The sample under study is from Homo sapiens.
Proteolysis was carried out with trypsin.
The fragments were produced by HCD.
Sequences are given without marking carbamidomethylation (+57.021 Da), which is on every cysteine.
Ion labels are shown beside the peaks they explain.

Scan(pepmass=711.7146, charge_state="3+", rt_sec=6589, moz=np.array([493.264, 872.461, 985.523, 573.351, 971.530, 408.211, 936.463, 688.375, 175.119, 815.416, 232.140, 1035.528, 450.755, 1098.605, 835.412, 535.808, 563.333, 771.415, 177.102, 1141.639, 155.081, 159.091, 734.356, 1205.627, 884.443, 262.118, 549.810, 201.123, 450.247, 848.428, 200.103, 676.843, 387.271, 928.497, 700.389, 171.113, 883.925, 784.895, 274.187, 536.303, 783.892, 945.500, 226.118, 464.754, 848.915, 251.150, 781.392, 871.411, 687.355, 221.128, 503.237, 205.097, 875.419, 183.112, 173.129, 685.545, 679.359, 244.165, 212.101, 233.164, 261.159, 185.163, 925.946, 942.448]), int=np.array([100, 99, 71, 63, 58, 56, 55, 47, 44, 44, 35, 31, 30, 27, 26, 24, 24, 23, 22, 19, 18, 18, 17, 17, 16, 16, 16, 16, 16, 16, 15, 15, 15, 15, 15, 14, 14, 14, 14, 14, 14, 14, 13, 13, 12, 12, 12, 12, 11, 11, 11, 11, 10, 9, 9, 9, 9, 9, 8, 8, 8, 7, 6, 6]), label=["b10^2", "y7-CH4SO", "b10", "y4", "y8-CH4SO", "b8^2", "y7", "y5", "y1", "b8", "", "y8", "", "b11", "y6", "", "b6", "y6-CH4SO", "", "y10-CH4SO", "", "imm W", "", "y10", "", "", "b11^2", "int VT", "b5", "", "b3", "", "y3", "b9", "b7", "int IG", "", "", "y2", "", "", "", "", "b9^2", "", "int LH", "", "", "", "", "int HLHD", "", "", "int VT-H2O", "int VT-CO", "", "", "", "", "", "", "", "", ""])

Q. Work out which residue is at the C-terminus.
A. Arginine, R.

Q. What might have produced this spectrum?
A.
1. GAALHLHDIGIVTM[Oxidation]DWLVR - 0.99

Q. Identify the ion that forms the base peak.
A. m/z: 493.264 | Ion: b10^2 | Description: the first 10 residues (GAALHLHDIG), charge 2+

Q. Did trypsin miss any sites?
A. None were missed.

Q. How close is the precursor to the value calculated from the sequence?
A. Against the calculated m/z of 711.7140, the error is +0.9 ppm.